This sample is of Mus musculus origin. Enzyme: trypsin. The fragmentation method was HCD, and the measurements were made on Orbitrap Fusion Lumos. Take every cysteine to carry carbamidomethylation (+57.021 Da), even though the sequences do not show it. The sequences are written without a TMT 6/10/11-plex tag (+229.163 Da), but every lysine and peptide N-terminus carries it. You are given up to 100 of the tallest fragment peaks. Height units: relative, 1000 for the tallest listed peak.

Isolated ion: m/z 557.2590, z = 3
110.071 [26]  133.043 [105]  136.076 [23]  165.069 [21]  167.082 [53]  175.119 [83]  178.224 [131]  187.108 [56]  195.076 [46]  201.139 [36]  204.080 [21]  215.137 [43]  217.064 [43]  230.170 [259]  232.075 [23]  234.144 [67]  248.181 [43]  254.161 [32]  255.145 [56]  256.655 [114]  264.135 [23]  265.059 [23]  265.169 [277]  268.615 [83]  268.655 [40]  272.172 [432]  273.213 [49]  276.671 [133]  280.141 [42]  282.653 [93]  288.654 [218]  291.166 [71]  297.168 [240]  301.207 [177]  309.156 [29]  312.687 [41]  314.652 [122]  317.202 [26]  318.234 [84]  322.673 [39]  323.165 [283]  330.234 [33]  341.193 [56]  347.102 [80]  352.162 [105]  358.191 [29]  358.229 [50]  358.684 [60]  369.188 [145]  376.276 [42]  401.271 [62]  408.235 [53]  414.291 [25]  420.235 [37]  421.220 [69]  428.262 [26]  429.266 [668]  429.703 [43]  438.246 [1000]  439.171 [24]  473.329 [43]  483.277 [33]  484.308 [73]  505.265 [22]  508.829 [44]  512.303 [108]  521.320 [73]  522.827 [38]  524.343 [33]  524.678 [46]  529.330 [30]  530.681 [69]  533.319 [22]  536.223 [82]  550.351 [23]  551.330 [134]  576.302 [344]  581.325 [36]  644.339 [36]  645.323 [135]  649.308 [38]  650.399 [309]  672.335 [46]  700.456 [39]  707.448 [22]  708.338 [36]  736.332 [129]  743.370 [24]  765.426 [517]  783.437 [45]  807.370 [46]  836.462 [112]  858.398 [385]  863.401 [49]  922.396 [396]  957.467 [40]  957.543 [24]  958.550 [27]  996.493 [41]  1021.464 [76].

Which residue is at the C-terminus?
Arginine, i.e. R.

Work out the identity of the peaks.
133.04: Imm-C(cam) | 175.12: y1+ | 204.08: int CA-CO | 230.17: cleaved tag | 232.08: int CA | 254.16: y2-H2O+ | 255.15: y2-NH3+ | 265.06: int PS(+79.97) | 268.62: y4++ | 272.17: y2+ | 273.21: a1+ | 301.21: b1+ | 341.19: y3-H3PO4+ | 347.10: int CAD | 401.27: a2+ | 429.27: b2+ | 438.25: y4-H3PO4+ | 439.17: y3+ | 512.30: b3-CH4SO+ | 536.22: y4+ | 551.33: y5-H3PO4+ | 576.30: b3+ | 649.31: y5+ | 650.40: y6-H3PO4+ | 672.34: b4-CH4SO+ | 708.34: a4+ | 736.33: b4+ | 743.37: b5-CH4SO+ | 765.43: y7-H3PO4+ | 807.37: b5+ | 836.46: y8-H3PO4+ | 858.40: b6-CH4SO+ | 863.40: y7+ | 922.40: b6+ | 957.47: b7-CH4SO+ | 996.49: y9-H3PO4+ | 1021.46: b7+

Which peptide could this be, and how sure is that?
AQM(+15.99)CADVLPS(+79.97)PR
Confidence: 0.99